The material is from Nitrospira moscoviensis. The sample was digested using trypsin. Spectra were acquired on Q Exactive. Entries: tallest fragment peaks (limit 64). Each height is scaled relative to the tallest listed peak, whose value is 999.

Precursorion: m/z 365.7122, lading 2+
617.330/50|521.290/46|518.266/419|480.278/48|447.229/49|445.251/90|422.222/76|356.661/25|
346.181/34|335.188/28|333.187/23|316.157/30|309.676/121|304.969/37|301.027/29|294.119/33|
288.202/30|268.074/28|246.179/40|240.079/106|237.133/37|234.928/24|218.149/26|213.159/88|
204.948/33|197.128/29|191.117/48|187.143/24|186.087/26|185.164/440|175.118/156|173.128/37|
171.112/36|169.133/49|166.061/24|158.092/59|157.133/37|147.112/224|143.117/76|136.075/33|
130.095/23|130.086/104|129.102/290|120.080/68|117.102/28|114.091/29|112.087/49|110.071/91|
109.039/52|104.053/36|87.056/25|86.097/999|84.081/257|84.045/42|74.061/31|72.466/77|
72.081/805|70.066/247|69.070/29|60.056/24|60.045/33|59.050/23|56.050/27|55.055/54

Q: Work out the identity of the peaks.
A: immonium V 72.081 | immonium T 74.061 | immonium L/I 86.097 | immonium N 87.056 | immonium R-NH3 112.087 | internal-VA-CO 143.117 | y1-NH3 158.092 | internal-VA 171.112 | y1 175.118 | a2 185.164 | internal-AN 186.087 | b2 213.159 | y3-NH3 316.157 | y3 333.187 | y4 447.229 | y5 518.266 | y6 617.330

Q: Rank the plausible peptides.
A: LVANTGR (0.98)

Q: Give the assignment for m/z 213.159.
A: m/z 213.159 = b2; the first 2 residues (LV), charge 1+.

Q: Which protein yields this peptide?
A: Putative HIT-like protein (NITMOv2_0845, A0A0K2G8L1), residues 84 to 90.

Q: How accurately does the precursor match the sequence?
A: Theory gives m/z 365.7139; the error is then -4.8 ppm.

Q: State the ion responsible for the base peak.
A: m/z 86.097 is labelled immonium L/I, which refers to the immonium ion of leucine or isoleucine.